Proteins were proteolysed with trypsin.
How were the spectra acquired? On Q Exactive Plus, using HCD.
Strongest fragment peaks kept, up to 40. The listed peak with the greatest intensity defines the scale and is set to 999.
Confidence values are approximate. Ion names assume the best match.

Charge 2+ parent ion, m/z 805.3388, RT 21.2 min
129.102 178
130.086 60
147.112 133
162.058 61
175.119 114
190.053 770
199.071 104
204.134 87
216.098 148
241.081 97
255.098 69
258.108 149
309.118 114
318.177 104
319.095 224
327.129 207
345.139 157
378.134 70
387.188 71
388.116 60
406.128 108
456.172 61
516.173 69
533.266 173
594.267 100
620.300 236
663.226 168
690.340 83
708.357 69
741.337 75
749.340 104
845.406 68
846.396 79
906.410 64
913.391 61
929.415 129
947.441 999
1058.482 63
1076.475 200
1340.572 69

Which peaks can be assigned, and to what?
129.102 is y1-H2O | 130.086 is y1-NH3 | 147.112 is y1 | 162.058 is a1 | 190.053 is b1 | 204.134 is y2 | 216.098 is internal SQ | 255.098 is b2-CH4SO | 258.108 is internal QE | 318.177 is y3 | 319.095 is b2 | 327.129 is internal ESQ-H2O | 345.139 is internal ESQ | 378.134 is a3 | 388.116 is b3-H2O | 406.128 is b3 | 516.173 is b4-H2O | 533.266 is y5 | 594.267 is y11-NH3^2+ | 620.300 is y6 | 663.226 is b5 | 749.340 is y7 | 947.441 is y9 | 1058.482 is y10-H2O | 1076.475 is y10

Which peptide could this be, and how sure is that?
[+42.0106]-M[+15.9949]ESQEPTESSQNGK (99%)

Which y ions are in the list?
y1, y2, y3, y5, y6, y7, y9 and y10.

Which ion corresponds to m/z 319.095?
mz=319.095; ion=b2; description=the first 2 residues (ME), charge 1+

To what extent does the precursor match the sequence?
The deviation from the calculated m/z of 805.3359 is +3.5 ppm.

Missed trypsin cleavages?
Zero missed sites.